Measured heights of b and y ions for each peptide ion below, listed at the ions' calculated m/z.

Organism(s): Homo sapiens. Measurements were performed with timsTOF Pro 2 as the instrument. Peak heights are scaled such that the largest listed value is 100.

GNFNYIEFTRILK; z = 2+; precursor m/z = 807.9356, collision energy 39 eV
(260.197 67.5) <y2>
(319.140 63.9) <b3>
(433.183 58.3) <b4>
(529.382 26.5) <y4>
(596.246 34.1) <b5>
(630.430 34.1) <y5>
(709.330 48.2) <b6>
(777.498 25.7) <y6>
(906.541 100.0) <y7>
(1019.625 36.9) <y8>
(1086.489 18.9) <b9>
(1182.688 31.7) <y9>
(1242.590 29.7) <b10>
(1296.731 52.2) <y10>
(1355.674 38.2) <b11>
(1443.799 28.5) <y11>
(1468.758 17.3) <b12>

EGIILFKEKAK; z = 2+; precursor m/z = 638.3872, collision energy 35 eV
(300.155 100.0) <b3>
(346.245 45.4) <y3>
(413.239 85.4) <b4>
(475.287 35.0) <y4>
(526.324 62.2) <b5>
(603.382 58.9) <y5>
(673.392 21.4) <b6>
(750.451 66.4) <y6>
(801.487 28.9) <b7>
(863.535 90.4) <y7>
(930.529 20.4) <b8>
(976.619 75.7) <y8>
(1058.625 11.1) <b9>
(1089.703 34.3) <y9>
(1129.662 35.0) <b10>
(1146.724 8.9) <y10>

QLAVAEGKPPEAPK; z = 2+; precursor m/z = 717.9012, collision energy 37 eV
(638.351 91.6) <y6>
(766.446 100.0) <y7>
(823.467 81.9) <y8>
(952.510 37.4) <y9>
(1023.547 56.6) <y10>
(1122.615 68.7) <y11>
(1191.637 65.0) <b12>
(1193.652 100.0) <y12>

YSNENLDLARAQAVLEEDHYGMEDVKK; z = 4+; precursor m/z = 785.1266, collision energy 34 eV
(251.103 50.5) <b2>
(365.146 60.0) <b3>
(374.276 30.0) <y3>
(494.188 66.2) <b4>
(553.769 59.0) <y9^2+>
(588.786 69.0) <b10^2+>
(608.231 45.2) <b5>
(611.282 62.8) <y10^2+>
(618.346 29.1) <y5>
(721.315 40.0) <b6>
(723.852 46.7) <b13^2+>
(773.386 51.4) <b14^2+>
(796.867 5.2) <y13^2+>
(806.408 79.1) <y7>
(846.401 40.9) <y14^2+>
(881.919 58.1) <y15^2+>
(945.949 53.8) <y16^2+>
(949.426 41.4) <b8>
(958.971 26.7) <b17^2+>
(969.471 21.4) <y8>
(981.467 100.0) <y17^2+>
(1387.177 46.7) <y24^2+>

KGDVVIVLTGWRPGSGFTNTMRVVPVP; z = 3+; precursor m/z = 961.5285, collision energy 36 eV
(301.151 71.1) <b3>
(400.219 69.5) <b4>
(499.287 100.0) <b5>
(612.372 48.4) <b6>
(711.440 56.2) <b7>
(783.444 53.9) <b15^2+>
(824.524 69.5) <b8>
(857.956 49.2) <y16^2+>
(979.507 47.7) <y18^2+>
(1012.561 17.2) <y9>
(1030.031 52.3) <y19^2+>
(1136.107 68.0) <y21^2+>
(1192.649 48.4) <y22^2+>
(1242.183 57.0) <y23^2+>
(1286.197 34.4) <b24^2+>

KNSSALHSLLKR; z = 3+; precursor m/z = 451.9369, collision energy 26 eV
(303.214 41.7) <y2>
(308.711 54.5) <y5^2+>
(413.214 47.9) <b8^2+>
(416.298 100.0) <y3>
(529.382 37.9) <y4>
(613.354 43.6) <y11^2+>
(616.414 46.9) <y5>
(738.389 32.7) <b7>

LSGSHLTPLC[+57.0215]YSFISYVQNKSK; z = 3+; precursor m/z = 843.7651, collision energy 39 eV
(345.177 53.7) <b4>
(476.283 26.6) <y4>
(477.256 100.0) <y8^2+>
(482.236 75.5) <b5>
(533.771 74.0) <b10^2+>
(533.798 65.6) <y9^2+>
(595.320 39.6) <b6>
(604.341 45.3) <y5>
(607.332 57.8) <y10^2+>
(615.303 74.0) <b11^2+>
(650.848 52.6) <y11^2+>
(658.819 53.7) <b12^2+>
(696.367 23.4) <b7>
(703.410 42.7) <y6>
(732.353 57.8) <b13^2+>
(732.380 71.9) <y12^2+>
(793.420 42.2) <b8>
(832.411 62.5) <b15^2+>
(866.473 32.3) <y7>
(906.504 33.9) <b9>
(917.464 50.0) <y15^2+>
(953.505 63.5) <y8>
(963.477 78.7) <b17^2+>
(967.988 32.3) <y16^2+>
(1024.530 68.2) <y17^2+>
(1066.535 60.4) <b10>
(1066.589 45.8) <y9>
(1084.528 46.9) <b19^2+>
(1093.059 35.9) <y18^2+>
(1148.575 29.2) <b20^2+>
(1213.658 24.5) <y10>
(1229.598 21.9) <b11>
(1300.690 20.3) <y11>
(1463.699 31.8) <b13>
(1463.753 17.2) <y12>
(1576.783 37.5) <b14>

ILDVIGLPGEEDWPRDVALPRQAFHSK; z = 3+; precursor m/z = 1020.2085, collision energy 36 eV
(441.271 72.9) <b4>
(554.355 57.1) <b5>
(611.376 100.0) <b6>
(1026.524 12.9) <y17^2+>
(1168.083 74.3) <y20^2+>
(1253.135 58.6) <y22^2+>

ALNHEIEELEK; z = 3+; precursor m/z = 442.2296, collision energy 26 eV
(276.155 94.6) <y2>
(389.239 85.6) <y3>
(513.759 96.4) <y8^2+>
(518.282 36.0) <y4>
(565.273 72.1) <b5>
(570.780 18.0) <y9^2+>
(647.325 87.4) <y5>
(678.357 66.7) <b6>
(760.409 55.9) <y6>
(807.400 79.3) <b7>
(889.451 57.7) <y7>
(936.442 100.0) <b8>
(1049.526 66.7) <b9>

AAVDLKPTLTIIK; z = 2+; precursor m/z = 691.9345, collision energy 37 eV
(260.197 32.5) <y2>
(357.177 47.0) <b4>
(373.281 43.2) <y3>
(470.261 42.7) <b5>
(474.329 36.3) <y4>
(587.413 31.2) <y5>
(598.356 55.1) <b6>
(688.460 33.8) <y6>
(785.513 74.4) <y7>
(796.456 8.1) <b8>
(909.540 23.5) <b9>
(913.608 100.0) <y8>
(1010.588 50.0) <b10>
(1026.692 22.6) <y9>
(1123.672 36.3) <b11>
(1141.719 35.5) <y10>
(1236.756 10.7) <b12>
(1240.787 17.5) <y11>

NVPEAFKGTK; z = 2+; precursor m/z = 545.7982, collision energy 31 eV
(305.182 69.5) <y3>
(580.345 49.1) <y5>
(651.382 32.2) <y6>
(780.425 100.0) <y7>
(877.478 76.3) <y8>
(944.484 58.5) <b9>